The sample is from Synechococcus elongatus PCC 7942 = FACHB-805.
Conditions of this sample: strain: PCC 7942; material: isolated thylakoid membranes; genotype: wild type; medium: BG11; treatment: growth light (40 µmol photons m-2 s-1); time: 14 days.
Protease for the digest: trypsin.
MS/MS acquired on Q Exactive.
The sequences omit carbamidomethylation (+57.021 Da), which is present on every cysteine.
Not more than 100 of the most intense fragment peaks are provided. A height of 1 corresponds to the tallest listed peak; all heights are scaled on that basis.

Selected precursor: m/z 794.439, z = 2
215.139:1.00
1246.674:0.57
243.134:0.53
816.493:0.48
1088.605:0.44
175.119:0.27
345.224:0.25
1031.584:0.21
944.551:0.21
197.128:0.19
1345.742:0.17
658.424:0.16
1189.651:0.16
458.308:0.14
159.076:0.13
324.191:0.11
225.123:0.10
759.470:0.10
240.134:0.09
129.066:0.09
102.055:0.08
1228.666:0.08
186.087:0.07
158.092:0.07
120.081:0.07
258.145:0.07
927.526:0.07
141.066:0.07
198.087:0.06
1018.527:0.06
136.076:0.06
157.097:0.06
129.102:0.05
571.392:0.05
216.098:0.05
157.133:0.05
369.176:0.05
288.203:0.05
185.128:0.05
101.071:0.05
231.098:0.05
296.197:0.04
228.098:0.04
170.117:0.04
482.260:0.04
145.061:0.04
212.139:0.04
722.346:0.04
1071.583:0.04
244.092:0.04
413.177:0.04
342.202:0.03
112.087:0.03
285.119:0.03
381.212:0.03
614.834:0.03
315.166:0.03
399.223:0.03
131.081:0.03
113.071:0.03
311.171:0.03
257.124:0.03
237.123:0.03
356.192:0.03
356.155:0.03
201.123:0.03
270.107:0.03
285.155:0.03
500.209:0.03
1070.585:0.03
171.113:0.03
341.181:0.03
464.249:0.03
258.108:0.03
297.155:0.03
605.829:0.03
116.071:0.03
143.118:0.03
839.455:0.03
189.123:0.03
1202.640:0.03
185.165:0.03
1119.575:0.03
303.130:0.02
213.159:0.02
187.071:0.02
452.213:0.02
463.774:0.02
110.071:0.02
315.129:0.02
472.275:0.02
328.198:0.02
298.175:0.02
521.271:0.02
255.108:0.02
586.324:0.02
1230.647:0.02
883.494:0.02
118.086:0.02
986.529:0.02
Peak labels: 101.071 -> Imm-Q, 102.055 -> a1, 112.087 -> Imm-R-NH3, 129.102 -> internal VG-CO, 131.081 -> internal GT-CO, 141.066 -> internal GT-H2O, 143.118 -> internal LG-CO, 145.061 -> internal GS, 157.097 -> internal VG, 158.092 -> y1-NH3, 159.076 -> internal GT, 171.113 -> internal LG, 175.119 -> y1, 185.165 -> internal IV-CO, 186.087 -> internal QG, 198.087 -> internal SQ-H2O, 201.123 -> internal SL, 213.159 -> internal IV, 215.139 -> a2, 216.098 -> internal SQ, 225.123 -> b2-H2O, 240.134 -> internal VGT-H2O, 243.134 -> b2, 258.145 -> internal VGT, 288.203 -> y2, 303.130 -> internal GTGS, 315.166 -> internal VGTG, 324.191 -> b3-H2O, 328.198 -> y3-NH3, 342.202 -> b3, 345.224 -> y3, 381.212 -> b4-H2O, 399.223 -> b4, 458.308 -> y4, 463.774 -> y9-H2O++, 482.260 -> b5-H2O, 571.392 -> y5, 586.324 -> y12-H2O++, 614.834 -> y13-H2O++, 658.424 -> y6, 759.470 -> y7, 816.493 -> y8, 927.526 -> y9-NH3, 944.551 -> y9, 1031.584 -> y10, 1070.585 -> y11-H2O, 1071.583 -> y11-NH3, 1088.605 -> y11, 1189.651 -> y12, 1228.666 -> y13-H2O, 1246.674 -> y13, 1345.742 -> y14
Match: EIVGTGSQGTSLLGLR (prob. 99%)
Modified residues: none | Elemental formula: C67H118N20O24 | Cleavages seen: 14 of 15 | Protein match: Bacteriocin-processing peptidase. Cysteine peptidase. MEROPS family C39 (Synpcc7942_1133, Q31P56) | Protein's organism: Synechococcus elongatus | Observed mass: 1586.863 Da